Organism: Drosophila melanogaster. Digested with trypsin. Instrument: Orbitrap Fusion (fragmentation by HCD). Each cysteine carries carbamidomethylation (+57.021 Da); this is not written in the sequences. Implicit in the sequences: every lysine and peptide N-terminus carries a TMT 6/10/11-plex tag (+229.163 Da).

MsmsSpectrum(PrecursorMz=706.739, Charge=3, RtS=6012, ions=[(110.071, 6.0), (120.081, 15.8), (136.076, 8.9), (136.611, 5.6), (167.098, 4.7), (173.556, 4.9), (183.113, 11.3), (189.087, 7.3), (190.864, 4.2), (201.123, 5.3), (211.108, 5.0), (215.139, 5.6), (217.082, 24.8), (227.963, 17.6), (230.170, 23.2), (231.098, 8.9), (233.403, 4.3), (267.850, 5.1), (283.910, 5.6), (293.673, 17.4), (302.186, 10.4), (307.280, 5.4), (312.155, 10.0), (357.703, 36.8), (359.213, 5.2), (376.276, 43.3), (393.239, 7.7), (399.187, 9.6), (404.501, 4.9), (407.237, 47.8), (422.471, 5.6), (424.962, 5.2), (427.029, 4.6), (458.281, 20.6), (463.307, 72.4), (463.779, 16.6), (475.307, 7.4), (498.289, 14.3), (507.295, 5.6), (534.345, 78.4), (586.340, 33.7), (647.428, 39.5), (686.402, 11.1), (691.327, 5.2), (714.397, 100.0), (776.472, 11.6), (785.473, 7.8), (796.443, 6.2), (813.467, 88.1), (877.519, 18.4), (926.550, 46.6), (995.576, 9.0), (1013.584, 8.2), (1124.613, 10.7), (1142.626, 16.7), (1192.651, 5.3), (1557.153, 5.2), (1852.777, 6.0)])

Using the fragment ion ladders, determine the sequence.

Precursor at m/z 706.739 and 3+, hence neutral mass 2117.195 Da.

y series, C-terminal end first, starting from the mass of water plus a proton (19.018):
y1 376.276: +357.258 = K(+229.16)
y2 463.307: +87.031 = S
y3 534.345: +71.038 = A
y4 647.428: +113.083 = L/I
y5 776.472: +129.044 = E
y6 877.519: +101.047 = T
y? 1192.651: +315.132 = tentatively E + W, order unknown
Going from the last y ion to the whole peptide (MH+): 925.55 = a gap, not read here

b ions, from the N-terminus, starting at a proton (1.007):
b1 359.213: +358.206 = E with the terminal +229.16
b2 458.281: +99.068 = V
b3 586.340: +128.059 = Q
b4 714.397: +128.057 = Q
b5 813.467: +99.070 = V
b6 926.550: +113.083 = L/I
b7 1013.584: +87.034 = S
b8 1142.626: +129.042 = E

Across the two ladders, b 1142.626 to the complement of y 877.519: 99.06 = V

The sequence assigned to this spectrum is EVQQVISEVTEIASK, and its computed mass is 2117.199 Da. These steps cannot tell L from I.

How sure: secure, 99%
Assigned peaks: int IS-H2O = 183.113, int SE-CO = 189.087, int IS = 201.123, int SE = 217.082, cleaved tag = 230.170, int TE = 231.098, b1 = 359.213, y1 = 376.276, b2 = 458.281, y2 = 463.307, y3 = 534.345, b3 = 586.340, y4 = 647.428, a4 = 686.402, b4 = 714.397, y5 = 776.472, a5 = 785.473, b5-NH3 = 796.443, b5 = 813.467, y6 = 877.519, b6 = 926.550, b7-H2O = 995.576, b7 = 1013.584, b8-H2O = 1124.613, b8 = 1142.626, y9 = 1192.651